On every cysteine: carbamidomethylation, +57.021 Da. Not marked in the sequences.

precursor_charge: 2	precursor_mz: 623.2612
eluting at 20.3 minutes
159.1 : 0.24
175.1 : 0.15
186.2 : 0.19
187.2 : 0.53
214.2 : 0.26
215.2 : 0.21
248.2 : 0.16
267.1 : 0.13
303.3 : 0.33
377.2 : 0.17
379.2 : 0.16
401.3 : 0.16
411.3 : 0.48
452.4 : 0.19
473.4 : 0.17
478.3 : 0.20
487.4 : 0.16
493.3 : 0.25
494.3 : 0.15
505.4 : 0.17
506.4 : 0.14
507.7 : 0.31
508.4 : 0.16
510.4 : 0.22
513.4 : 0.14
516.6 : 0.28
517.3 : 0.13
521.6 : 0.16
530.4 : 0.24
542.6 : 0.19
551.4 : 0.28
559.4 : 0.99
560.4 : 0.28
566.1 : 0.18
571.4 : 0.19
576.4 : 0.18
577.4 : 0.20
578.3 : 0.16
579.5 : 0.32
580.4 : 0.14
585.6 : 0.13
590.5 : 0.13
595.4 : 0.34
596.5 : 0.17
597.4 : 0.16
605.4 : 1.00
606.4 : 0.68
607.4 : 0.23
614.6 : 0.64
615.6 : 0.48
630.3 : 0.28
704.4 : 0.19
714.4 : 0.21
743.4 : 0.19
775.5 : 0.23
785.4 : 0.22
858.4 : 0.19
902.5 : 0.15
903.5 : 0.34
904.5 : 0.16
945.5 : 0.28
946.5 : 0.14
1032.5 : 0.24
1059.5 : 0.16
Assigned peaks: {"y4": 493.3, "y5": 630.3, "y6": 743.4, "y7": 858.4, "y8": 945.5, "y8²⁺": 473.4, "y9": 1059.5, "y9²⁺": 530.4, "y10²⁺": 566.1, "b2": 187.2, "a2": 159.1, "p-H2O²⁺": 614.6, "y8 isotope": 946.5}
Match: DANSDIHCGEK
Confidence in the match: 0.98

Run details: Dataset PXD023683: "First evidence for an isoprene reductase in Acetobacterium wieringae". The sample: organism: enrichment culture (Acetobacterium wieringae and Comamonas sp.); material: cells; medium: H2/bicarbonate minimal medium; treatment: isoprene; time: 10 days. The digestion used trypsin. Data were collected with HCD fragmentation on Orbitrap Fusion Lumos. MS2 resolution: low (0.5 m/z tolerance).